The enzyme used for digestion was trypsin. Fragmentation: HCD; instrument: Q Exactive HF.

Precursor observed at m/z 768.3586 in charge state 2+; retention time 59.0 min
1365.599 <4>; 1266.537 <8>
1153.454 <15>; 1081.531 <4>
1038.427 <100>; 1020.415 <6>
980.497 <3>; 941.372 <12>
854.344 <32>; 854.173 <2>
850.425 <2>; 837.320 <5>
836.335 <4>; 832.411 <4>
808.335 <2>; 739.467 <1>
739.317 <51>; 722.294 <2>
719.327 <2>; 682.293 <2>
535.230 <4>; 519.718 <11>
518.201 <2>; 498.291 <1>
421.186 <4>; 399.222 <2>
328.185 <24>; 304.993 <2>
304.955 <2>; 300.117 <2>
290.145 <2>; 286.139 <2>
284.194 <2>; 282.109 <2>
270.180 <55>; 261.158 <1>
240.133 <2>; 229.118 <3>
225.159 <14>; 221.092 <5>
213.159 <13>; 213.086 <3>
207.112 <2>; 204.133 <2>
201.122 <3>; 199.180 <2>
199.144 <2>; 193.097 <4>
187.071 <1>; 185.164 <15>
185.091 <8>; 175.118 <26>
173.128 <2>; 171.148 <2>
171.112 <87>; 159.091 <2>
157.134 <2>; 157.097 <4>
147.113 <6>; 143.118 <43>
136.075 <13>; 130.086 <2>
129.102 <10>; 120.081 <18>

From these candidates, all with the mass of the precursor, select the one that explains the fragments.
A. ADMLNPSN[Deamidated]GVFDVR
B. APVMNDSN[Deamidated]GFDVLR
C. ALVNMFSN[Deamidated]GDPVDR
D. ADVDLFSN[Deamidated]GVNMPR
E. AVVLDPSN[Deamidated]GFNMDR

E
For the b and y ions, the match counts are 2 for A, 1 for B, 3 for C, 3 for D and 16 for E.

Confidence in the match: high, 99%
Assignments: 1038.427 (y9) | 171.112 (b2) | 270.180 (b3) | 739.317 (y6) | 143.118 (a2) | 854.344 (y7) | 175.118 (y1) | 328.185 (internal-VLD) | 120.081 (imm(F)) | 185.164 (internal-VL-CO) | 1153.454 (y10) | 213.159 (internal-VL) | 941.372 (y8) | 519.718 (y9²⁺) | 1266.537 (y11) | 185.091 (internal-PS) | 1020.415 (y9-H2O) | 837.320 (y7-NH3) | 421.186 (y3) | 157.097 (internal-PS-CO) | 1365.599 (y12) | 836.335 (y7-H2O) | 535.230 (y4) | 213.086 (internal-DP) | 229.118 (internal-LD) | 201.122 (internal-LD-CO) | 171.148 (internal-VV-CO) | 682.293 (y5) | 199.144 (internal-VV) | 518.201 (y4-NH3) | 282.109 (internal-DPS-H2O) | 722.294 (y6-NH3) | 290.145 (y2) | 300.117 (internal-DPS) | 498.291 (b5)